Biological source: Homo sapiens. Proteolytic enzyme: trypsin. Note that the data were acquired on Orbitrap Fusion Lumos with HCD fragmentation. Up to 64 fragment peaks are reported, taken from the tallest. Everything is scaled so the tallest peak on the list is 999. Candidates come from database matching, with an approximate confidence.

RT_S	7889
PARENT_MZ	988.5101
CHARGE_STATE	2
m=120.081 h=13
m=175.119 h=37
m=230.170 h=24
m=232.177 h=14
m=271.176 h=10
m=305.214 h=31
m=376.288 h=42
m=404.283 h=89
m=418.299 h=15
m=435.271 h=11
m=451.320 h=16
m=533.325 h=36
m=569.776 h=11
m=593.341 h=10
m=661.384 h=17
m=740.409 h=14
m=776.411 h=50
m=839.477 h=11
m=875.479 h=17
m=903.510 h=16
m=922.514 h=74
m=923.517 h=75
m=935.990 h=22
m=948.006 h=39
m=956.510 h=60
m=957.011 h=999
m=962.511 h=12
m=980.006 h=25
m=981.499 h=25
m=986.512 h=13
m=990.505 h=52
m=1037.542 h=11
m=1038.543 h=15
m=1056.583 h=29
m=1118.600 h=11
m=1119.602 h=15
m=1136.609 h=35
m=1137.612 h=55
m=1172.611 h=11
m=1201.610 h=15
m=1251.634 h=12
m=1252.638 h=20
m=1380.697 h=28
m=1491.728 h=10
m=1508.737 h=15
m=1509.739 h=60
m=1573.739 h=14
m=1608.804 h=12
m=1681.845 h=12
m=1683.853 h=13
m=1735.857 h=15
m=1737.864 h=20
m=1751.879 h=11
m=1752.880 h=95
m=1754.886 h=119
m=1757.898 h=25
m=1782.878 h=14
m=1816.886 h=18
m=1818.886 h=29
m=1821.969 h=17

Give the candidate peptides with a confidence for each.
(+304.21)-VEQDVDM(+15.99)VFASFIR
Confidence: 0.99

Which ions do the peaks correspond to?
120.08 (imm F), 175.12 (y1), 271.18 (y2-NH3), 305.21 (intact tag), 376.29 (a1), 404.28 (b1), 435.27 (y3), 533.33 (b2), 593.34 (y5), 661.38 (b3), 740.41 (y6), 776.41 (b4), 839.48 (y7), 875.48 (b5), 922.51 (y8-CH4SO), 923.52 (y8-CH4SO isotope), 956.51 (p-CH4SO 2+), 962.51 (a6), 986.51 (y8), 990.51 (b6), 1037.54 (y9-CH4SO), 1136.61 (y10-CH4SO), 1172.61 (b8-CH4SO), 1251.63 (y11-CH4SO), 1508.74 (y13-CH4SO)

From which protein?
Pyruvate kinase PKM (PKM, P14618), residues 233 to 246.

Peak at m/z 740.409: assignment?
What appears at m/z 740.409 is y6, namely the last 6 residues (FASFIR), charge 1+.

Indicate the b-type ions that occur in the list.
b1, b2, b3, b4, b5 and b6.

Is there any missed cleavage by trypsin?
None.